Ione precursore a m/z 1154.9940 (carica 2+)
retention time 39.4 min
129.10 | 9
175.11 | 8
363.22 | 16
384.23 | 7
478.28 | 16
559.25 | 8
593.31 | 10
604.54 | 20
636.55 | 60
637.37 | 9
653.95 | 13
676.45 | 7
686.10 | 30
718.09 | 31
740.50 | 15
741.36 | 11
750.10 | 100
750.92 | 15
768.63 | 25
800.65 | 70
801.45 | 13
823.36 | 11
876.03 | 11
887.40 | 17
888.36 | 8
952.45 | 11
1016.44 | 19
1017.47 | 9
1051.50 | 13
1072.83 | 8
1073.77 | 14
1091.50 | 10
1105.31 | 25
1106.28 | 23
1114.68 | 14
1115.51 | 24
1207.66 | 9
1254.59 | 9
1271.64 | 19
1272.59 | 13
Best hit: TGSQGQC(+47.98)TQVRVEFM(+15.99)DDTSR (85%); alternatively other (15%)
Mods: trioxidation on C7 and oxidation on M15
Molecular formula: C89H145N29O39S2
Share of listed intensity explained: 61%
Source protein: Small ribosomal subunit protein eS28 (RPS28, P62857)
Species: Homo sapiens
Measured neutral mass: 2307.973 Da
What each peak is: y1 = 175.11, y3 = 363.22, y4 = 478.28, y5 = 593.31, y6 = 740.50, y7 = 887.40, y8 = 1016.44, y9 = 1115.51, y10 = 1271.64, y10 2+ = 636.55, y11 2+ = 686.10, y12 2+ = 750.10, y13 2+ = 800.65, y14 2+ = 876.03, b6 = 559.25, y10-NH3 = 1254.59, y7 M+1 = 888.36, y8 M+1 = 1017.47, y10 M+1 = 1272.59

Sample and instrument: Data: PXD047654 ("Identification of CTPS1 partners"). Organism: Homo sapiens. Sample conditions: strain: HEK293T; material: cells; extract: GFP-Trap immunoprecipitate, on-bead tryptic digest. Enzyme used for proteolysis: trypsin. Setup: Orbitrap Fusion, HCD. The fragment scans are low resolution (about ±0.5 m/z).